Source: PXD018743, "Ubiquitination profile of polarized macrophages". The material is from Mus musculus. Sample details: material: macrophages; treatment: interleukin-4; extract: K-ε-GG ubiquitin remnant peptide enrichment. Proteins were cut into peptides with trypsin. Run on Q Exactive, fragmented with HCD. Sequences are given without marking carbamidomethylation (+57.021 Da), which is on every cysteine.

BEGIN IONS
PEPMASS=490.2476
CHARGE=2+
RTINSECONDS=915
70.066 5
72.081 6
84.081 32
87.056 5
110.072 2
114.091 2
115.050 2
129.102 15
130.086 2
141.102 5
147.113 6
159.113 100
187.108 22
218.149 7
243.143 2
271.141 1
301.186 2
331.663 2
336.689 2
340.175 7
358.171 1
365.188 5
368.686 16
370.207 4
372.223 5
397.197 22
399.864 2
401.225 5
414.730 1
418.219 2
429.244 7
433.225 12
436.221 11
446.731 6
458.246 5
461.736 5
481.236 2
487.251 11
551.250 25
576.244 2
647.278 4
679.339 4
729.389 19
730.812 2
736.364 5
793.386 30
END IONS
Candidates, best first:
  SVK(+114.04)DAM(+15.99)AK: 99%
PTMs: a diglycine remnant of ubiquitin on K3 and oxidation on M6
Chemical formula: C39H70N12O15S
Precursor error: +0.2 ppm
Matched intensity: 78%
Taxon: Mus musculus
Explained peaks:
147.113 y1
218.149 y2
365.188 y3
436.221 y4
551.250 y5
793.386 y6
397.197 y6++
446.731 y7++
187.108 b2
429.244 b3
129.102 y1-H2O
130.086 y1-NH3
301.186 y3-CH4SO
372.223 y4-CH4SO
487.251 y5-CH4SO
729.389 y6-CH4SO
414.730 y7-CH4SO++
159.113 a2
458.246 parent-CH4SO++
481.236 parent-H2O++
358.171 int(K(+114.04)D)
576.244 int(K(+114.04)DAM(+15.99))
72.081 imm. V
84.081 imm. K-NH3